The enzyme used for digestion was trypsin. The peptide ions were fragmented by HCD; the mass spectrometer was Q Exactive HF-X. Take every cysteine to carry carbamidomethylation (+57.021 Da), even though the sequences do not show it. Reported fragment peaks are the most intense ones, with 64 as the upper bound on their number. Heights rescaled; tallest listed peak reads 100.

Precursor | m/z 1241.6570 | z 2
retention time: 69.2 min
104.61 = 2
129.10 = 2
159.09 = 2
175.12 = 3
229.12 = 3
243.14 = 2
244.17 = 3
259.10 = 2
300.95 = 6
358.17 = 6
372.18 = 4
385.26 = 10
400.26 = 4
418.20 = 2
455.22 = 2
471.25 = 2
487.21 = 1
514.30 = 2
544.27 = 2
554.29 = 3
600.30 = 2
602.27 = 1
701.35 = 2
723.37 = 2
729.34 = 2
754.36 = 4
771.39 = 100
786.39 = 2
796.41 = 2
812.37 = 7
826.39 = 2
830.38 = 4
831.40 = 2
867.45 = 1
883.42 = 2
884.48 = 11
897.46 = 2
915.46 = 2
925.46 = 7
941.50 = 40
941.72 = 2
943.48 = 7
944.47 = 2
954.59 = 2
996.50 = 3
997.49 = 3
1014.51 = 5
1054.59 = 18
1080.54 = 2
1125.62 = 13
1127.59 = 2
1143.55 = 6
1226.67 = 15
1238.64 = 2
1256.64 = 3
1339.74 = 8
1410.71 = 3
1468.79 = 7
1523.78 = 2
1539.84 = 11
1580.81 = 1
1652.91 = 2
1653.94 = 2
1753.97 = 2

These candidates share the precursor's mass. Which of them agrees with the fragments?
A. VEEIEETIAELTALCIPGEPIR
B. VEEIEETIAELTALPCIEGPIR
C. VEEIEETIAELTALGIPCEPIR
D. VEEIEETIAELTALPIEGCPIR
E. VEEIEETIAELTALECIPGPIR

Option C. Compare the matched b and y ions: 22 for A, 21 for B, 24 for C, 21 for D and 21 for E.

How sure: very strong, 99%
Fragment matches:
  175.12 y1
  229.12 b2
  243.14 EI internal
  259.10 EE internal
  358.17 b3
  372.18 EEI internal
  385.26 y3
  471.25 b4
  514.30 y4
  600.30 b5
  701.35 a6
  729.34 b6
  754.36 y6-NH3
  771.39 y6
  812.37 b7-H2O
  830.38 b7
  867.45 y7-NH3
  884.48 y7
  925.46 b8-H2O
  941.50 y8
  943.48 b8
  996.50 b9-H2O
  1014.51 b9
  1054.59 y9
  1125.62 y10
  1127.59 y20^2
  1143.55 b10
  1226.67 y11
  1238.64 b11-H2O
  1256.64 b11
  1339.74 y12
  1410.71 b13-H2O
  1468.79 y13
  1539.84 y14
  1580.81 b15-H2O
  1652.91 y15
  1753.97 y16